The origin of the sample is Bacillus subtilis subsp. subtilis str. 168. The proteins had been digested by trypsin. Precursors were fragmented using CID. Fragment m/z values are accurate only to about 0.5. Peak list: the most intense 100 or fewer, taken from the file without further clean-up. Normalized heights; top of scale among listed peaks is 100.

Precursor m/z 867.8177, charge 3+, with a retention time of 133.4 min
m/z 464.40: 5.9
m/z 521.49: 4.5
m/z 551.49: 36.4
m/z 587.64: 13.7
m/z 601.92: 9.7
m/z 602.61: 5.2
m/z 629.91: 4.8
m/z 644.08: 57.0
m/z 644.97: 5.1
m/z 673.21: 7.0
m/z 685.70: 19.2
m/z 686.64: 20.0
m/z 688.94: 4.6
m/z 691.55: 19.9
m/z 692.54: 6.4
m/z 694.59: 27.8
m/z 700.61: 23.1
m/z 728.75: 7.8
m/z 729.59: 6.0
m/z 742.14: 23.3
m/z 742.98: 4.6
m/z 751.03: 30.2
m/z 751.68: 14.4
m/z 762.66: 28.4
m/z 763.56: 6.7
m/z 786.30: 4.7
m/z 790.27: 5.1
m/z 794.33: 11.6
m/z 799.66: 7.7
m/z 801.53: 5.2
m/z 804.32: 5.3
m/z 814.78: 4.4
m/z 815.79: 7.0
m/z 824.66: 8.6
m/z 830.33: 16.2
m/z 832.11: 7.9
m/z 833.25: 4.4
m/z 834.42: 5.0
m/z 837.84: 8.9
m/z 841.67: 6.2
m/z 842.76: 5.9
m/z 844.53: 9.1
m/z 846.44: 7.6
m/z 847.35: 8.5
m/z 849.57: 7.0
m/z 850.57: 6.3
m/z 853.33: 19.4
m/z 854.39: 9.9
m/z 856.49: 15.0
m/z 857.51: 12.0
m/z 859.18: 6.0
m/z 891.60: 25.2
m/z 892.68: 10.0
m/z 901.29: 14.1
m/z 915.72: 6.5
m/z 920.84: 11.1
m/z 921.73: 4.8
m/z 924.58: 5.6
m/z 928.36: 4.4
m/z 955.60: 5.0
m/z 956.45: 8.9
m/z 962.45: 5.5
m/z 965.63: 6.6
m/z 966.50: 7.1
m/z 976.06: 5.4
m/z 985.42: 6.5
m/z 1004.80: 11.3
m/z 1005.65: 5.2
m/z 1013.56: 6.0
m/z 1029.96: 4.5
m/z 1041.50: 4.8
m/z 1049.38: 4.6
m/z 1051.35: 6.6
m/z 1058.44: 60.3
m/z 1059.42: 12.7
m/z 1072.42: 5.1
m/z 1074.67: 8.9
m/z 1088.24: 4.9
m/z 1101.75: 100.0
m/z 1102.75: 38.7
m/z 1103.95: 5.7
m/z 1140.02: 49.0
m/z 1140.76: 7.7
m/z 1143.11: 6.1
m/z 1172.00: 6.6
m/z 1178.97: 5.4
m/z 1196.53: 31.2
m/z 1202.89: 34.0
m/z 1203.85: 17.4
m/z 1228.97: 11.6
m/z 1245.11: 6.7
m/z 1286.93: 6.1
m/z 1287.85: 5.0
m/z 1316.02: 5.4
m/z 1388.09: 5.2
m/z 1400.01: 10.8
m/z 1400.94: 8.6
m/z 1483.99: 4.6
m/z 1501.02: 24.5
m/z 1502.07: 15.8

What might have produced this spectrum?
LPLYGQELTRDITPIEAGIGFAVK
Posterior probability: 0.99

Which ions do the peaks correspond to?
- y4, 464.40
- y5, 521.49
- y11^2+, 551.49
- y12^2+, 601.92
- b11^2+, 644.08
- y7, 691.55
- y7 iso1, 692.54
- b12^2+, 700.61
- b13-H2O^2+, 742.14
- b13^2+, 751.03
- y8, 762.66
- y8 iso1, 763.56
- y15^2+, 794.33
- b14^2+, 799.66
- b7, 801.53
- y23^3+, 830.33
- y16^2+, 844.53
- b15-H2O^2+, 847.35
- y9, 891.60
- y9 iso1, 892.68
- y17^2+, 901.29
- b16^2+, 920.84
- b17^2+, 956.45
- y18^2+, 965.63
- y10, 1004.80
- y10 iso1, 1005.65
- y19^2+, 1029.96
- y20^2+, 1058.44
- y11, 1101.75
- y11 iso1, 1102.75
- y21^2+, 1140.02
- b22^2+, 1178.97
- y22^2+, 1196.53
- y12, 1202.89
- y12 iso1, 1203.85
- b11, 1286.93
- b11 iso1, 1287.85
- y13, 1316.02
- b12, 1400.01
- b12 iso1, 1400.94
- b13, 1501.02
- b13 iso1, 1502.07

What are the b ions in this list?
b7, b11, b12, b13, b14, b16, b17 and b22.

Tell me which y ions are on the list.
y4, y5, y7, y8, y9, y10, y11, y12, y13, y15, y16, y17, y18, y19, y20, y21, y22 and y23.

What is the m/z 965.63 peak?
m/z 965.63 is labelled y18^2+, which refers to the last 18 residues (ELTRDITPIEAGIGFAVK), charge 2+.